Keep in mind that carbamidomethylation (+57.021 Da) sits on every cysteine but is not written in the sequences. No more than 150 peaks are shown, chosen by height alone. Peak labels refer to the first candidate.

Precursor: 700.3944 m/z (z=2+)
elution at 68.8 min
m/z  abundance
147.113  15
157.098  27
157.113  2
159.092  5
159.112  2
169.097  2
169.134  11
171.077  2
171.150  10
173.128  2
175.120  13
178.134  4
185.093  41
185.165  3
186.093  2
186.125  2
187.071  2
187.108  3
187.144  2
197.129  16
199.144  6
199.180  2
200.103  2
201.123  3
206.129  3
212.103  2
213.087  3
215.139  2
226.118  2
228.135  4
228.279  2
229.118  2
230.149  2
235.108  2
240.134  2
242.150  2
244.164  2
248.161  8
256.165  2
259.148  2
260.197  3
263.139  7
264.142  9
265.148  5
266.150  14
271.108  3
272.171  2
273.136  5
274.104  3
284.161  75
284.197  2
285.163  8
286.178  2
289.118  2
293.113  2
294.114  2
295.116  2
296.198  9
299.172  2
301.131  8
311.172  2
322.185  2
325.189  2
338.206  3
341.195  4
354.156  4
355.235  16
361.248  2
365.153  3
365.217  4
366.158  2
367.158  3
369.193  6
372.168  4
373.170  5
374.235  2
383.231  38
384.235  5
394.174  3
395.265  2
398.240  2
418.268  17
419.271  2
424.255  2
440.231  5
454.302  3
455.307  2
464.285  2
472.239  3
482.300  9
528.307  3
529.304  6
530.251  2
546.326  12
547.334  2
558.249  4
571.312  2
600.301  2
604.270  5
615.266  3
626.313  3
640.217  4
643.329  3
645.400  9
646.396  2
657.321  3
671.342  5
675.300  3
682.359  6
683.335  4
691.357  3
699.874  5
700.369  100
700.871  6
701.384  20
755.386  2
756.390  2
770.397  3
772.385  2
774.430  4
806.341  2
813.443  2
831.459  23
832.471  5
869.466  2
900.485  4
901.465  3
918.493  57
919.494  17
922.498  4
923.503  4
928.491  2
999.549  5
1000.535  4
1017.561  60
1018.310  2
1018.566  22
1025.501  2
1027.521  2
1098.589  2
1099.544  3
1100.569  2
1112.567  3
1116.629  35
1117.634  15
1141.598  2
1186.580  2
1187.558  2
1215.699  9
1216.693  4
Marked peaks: y_1 147.113; y_2 248.161; y_3 361.248; y_4 418.268; y_5 546.326; y_6 645.400; y_8 831.459; y_9 918.493; y_10 1017.561; y_11 1116.629; y_12 1215.699; b_2 185.093; b_3 284.161; b_4 383.231; b_5 482.300; y_2-H2O 230.149; y_5-NH3 529.304; y_8-H2O 813.443; y_9-H2O 900.485; y_9-NH3 901.465; y_10-H2O 999.549; y_10-NH3 1000.535; b_3-H2O 266.150; b_4-H2O 365.217; b_5-H2O 464.285; a_2 157.098; a_3 256.165; a_4 355.235; a_5 454.302; int. VS-CO 159.112; int. VS-H2O 169.097; int. PV-CO 169.134; int. VV-CO 171.150; int. GE 187.071; int. VS 187.108; int. LT-CO 187.144; int. PV 197.129; int. VV 199.144; int. EV-CO 201.123; int. LT 215.139; int. VQ 228.135; int. EV 229.118; int. SGE 274.104; int. VVS 286.178; int. PVV 296.198; int. QGL 299.172; int. PVVV 395.265; int. VQGL 398.240; b_3 isotope 285.163; b_4 isotope 384.235; y_4 isotope 419.271; a_5 isotope 455.307; y_5 isotope 547.334; y_9 isotope 919.494; y_10 isotope 1018.566; y_11 isotope 1117.634; y_12 isotope 1216.693
Assignment: SPVVVSGEVQGLTK
Probability correct: 99%
Alternatives: none in contention
Modifications: none; Molecular formula: C61H106N16O21; Error: +1.7 ppm; Explained intensity: 62%; Bonds covered: 11 of 13; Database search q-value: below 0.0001

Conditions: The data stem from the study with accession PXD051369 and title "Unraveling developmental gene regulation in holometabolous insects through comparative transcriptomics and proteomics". Species of origin: Bombyx mori. Sample conditions: material: whole animal; time: pupa, day 3 post-pupation; stage: pupa. Enzyme used for proteolysis: trypsin. The measurements used Orbitrap Exploris 480 as the mass spectrometer and HCD for fragmentation.